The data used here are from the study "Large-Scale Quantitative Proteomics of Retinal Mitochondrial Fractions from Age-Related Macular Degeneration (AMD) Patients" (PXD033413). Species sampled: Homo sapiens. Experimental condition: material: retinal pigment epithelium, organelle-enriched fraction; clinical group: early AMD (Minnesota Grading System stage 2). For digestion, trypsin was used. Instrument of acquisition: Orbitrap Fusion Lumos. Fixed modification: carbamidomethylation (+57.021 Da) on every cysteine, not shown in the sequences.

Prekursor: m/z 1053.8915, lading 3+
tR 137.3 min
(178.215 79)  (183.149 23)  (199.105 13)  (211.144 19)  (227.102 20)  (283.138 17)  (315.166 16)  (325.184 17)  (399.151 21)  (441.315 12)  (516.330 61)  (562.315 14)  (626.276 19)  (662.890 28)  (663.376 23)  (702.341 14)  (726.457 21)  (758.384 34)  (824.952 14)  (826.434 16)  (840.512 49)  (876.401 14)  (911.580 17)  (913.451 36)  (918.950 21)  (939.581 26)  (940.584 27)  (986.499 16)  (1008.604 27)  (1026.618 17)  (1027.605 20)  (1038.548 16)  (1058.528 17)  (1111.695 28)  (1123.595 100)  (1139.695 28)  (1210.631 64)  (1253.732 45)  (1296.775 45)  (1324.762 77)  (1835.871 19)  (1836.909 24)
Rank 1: RFVLPLNVSLNAPEGDNLSPLSYTSASAVK
Confidence: fairly confident
Mods: none
Elemental formula: C141H227N37O45
Calculated monoisotopic mass: 3158.6612 Da
Mass error: -2.7 ppm
Bond coverage: 14 of 29
From protein: Carotenoid-cleaving dioxygenase, mitochondrial (BCO2, Q9BYV7)
Protein positions: 410-439
Protein's organism: Homo sapiens
Order not shown by the fragments: R1-L4, P5-L6, P13-L18, P20-L21, S25-K30
Peak annotations: 183.149 int. LP-CO, 199.105 int. PE-CO, 211.144 int. LP, 227.102 int. PE, 283.138 int. NAP, 315.166 int. SLN, 325.184 int. PLN, 399.151 int. PEGD, 516.330 b4, 562.315 y6, 626.276 int. PEGDNL, 662.890 b12++, 663.376 y7, 726.457 b6, 826.434 y8, 840.512 b7, 911.580 a8, 913.451 y9, 939.581 b8, 940.584 b8 M+1, 1008.604 b9-H2O, 1026.618 b9, 1058.528 y21-H2O++, 1111.695 a10, 1123.595 y11, 1139.695 b10, 1210.631 y12, 1253.732 b11, 1296.775 a12, 1324.762 b12, 1835.871 y18